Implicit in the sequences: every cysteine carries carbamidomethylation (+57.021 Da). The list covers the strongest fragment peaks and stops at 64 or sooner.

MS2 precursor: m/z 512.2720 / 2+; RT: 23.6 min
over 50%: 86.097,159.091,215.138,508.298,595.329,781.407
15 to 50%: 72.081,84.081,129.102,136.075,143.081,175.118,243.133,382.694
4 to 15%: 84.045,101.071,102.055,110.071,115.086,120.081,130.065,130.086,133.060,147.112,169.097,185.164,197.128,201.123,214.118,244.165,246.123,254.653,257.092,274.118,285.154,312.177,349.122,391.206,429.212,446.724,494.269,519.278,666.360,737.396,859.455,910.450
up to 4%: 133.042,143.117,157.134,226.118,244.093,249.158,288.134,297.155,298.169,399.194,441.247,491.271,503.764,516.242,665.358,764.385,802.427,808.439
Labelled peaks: 72.081 immonium V, 84.045 immonium E-H2O, 86.097 immonium L/I, 102.055 immonium E, 110.071 immonium H, 159.091 immonium W, 175.118 y1+, 197.128 internal PV, 215.138 a2+, 243.133 b2+, 246.123 internal WS-CO, 254.653 y4++, 274.118 internal WS, 298.169 y5++, 312.177 y2+, 382.694 y6-NH3++, 391.206 y6++, 429.212 b3+, 446.724 y7-H2O++, 491.271 y4-NH3+, 508.298 y4+, 516.242 b4+, 595.329 y5+, 764.385 y6-NH3+, 781.407 y6+, 910.450 y7+
Peptide candidates:
- LEWSPVHR, probability 99%
Molecular formula: C47H70N14O12; Backbone bonds with an ion: 6 of 7

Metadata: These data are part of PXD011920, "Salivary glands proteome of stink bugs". The sample: material: salivary glands (mature females); extract: soluble protein, trypsin digest. Cleavage enzyme: trypsin. The peptides were measured on Q Exactive Plus.